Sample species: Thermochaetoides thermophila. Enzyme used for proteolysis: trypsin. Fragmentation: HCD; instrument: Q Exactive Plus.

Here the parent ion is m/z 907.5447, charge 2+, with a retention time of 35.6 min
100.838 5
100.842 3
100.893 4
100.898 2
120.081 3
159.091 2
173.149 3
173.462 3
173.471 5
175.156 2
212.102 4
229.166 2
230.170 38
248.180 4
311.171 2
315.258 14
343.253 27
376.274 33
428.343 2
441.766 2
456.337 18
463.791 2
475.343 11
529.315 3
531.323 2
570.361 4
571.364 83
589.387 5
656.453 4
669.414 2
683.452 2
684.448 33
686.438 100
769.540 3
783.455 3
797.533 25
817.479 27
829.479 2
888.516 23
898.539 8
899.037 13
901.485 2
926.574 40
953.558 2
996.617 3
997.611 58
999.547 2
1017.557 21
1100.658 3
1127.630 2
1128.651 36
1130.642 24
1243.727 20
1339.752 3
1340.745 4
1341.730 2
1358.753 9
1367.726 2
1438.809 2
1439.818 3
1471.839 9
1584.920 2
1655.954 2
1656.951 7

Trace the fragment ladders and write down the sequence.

For the precursor at m/z 907.5447 in charge state 2+, the neutral mass is 1813.075 Da.

y ions read from the C-terminal end; the starting point is water plus a proton (19.018):
y1 376.274: +357.256 = K(+229.16)
y2 475.343: +99.069 = V
y3 589.387: +114.044 = N
y4 686.438: +97.051 = P
y5 817.479: +131.041 = M
y6 888.516: +71.037 = A
y7 1017.557: +129.041 = E
y8 1130.642: +113.085 = L/I
y9 1243.727: +113.085 = L/I
y10 1358.753: +115.026 = D
y11 1471.839: +113.086 = L/I
Remaining mass between the last y ion and MH+: 342.24 = L/I with the terminal +229.16

b ladder as read from the N-terminus, with a proton (1.007) as the base:
b1 343.253: +342.246 = L/I with the terminal +229.16
b2 456.337: +113.084 = L/I
b3 571.364: +115.027 = D
b4 684.448: +113.084 = L/I
b5 797.533: +113.085 = L/I
b6 926.574: +129.041 = E
b7 997.611: +71.037 = A
b8 1128.651: +131.040 = M
b10 1339.752: +211.101 = a gap (could be N + P, in either order)
b11 1438.809: +99.057 = V
Subtract the last b ion from the whole peptide (MH+, less water): 357.26 = K(+229.16)

matched_peptide = (tmt)-LLDILEAMPNVK(tmt); calculated_mass = 1813.079 Da. Note that the steps do not separate L from I.

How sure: 99%
Peaks accounted for: int(PN) = 212.10, whole tag = 230.17, int(PNV) = 311.17, a(1)+ = 315.26, b(1)+ = 343.25, y(1)+ = 376.27, a(2)+ = 428.34, b(2)+ = 456.34, y(2)+ = 475.34, b(3)+ = 571.36, y(3)+ = 589.39, a(4)+ = 656.45, y(4)-NH3+ = 669.41, b(4)+ = 684.45, y(4)+ = 686.44, a(5)+ = 769.54, b(5)+ = 797.53, y(5)+ = 817.48, y(6)+ = 888.52, precursor-H2O++ = 898.54, precursor-NH3++ = 899.04, b(6)+ = 926.57, b(7)+ = 997.61, y(7)-H2O+ = 999.55, y(7)+ = 1017.56, a(8)+ = 1100.66, b(8)+ = 1128.65, y(8)+ = 1130.64, y(9)+ = 1243.73, b(10)+ = 1339.75, y(10)-H2O+ = 1340.75, y(10)-NH3+ = 1341.73, y(10)+ = 1358.75, b(11)+ = 1438.81, b(11)+ 13C = 1439.82, y(11)+ = 1471.84